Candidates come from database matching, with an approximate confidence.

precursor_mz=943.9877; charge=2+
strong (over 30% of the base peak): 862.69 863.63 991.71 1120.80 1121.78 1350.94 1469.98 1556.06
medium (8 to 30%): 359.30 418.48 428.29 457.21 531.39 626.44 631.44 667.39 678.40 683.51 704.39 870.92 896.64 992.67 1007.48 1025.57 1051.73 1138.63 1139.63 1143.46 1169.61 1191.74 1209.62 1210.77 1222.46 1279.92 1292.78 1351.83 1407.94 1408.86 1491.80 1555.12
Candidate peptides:
* (itraq8)-LLFAIEETEGFGQE, probability 99%
Modifications: an iTRAQ 8-plex tag on the N-terminus; Precursor neutral mass: 1885.961 Da; Order taken from the database: T8-E9, G12-E14
Assigned peaks: 1350.94 b(9), 862.69 b(5), 1120.80 b(7), 863.63 b(5) iso1, 991.71 b(6), 1469.98 y(13), 1121.78 b(7) iso1, 1025.57 y(9), 1351.83 b(9) iso1, 1555.12 b(11), 992.67 b(6) iso1, 1209.62 y(11), 1407.94 b(10), 1138.63 y(10), 1007.48 y(9)-H2O, 1191.74 y(11)-H2O, 531.39 b(2), 1139.63 y(10) iso1, 896.64 y(8), 418.48 b(1)

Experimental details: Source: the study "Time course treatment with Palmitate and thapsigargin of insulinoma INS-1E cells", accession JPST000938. Sample: Rattus rattus. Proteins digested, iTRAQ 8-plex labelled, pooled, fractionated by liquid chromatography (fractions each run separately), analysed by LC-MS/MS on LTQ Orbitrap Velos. Protein cleavage by trypsin. Spectra from LTQ Orbitrap Velos, fragmentation method CID. The fragment scans are low resolution (about ±0.5 m/z).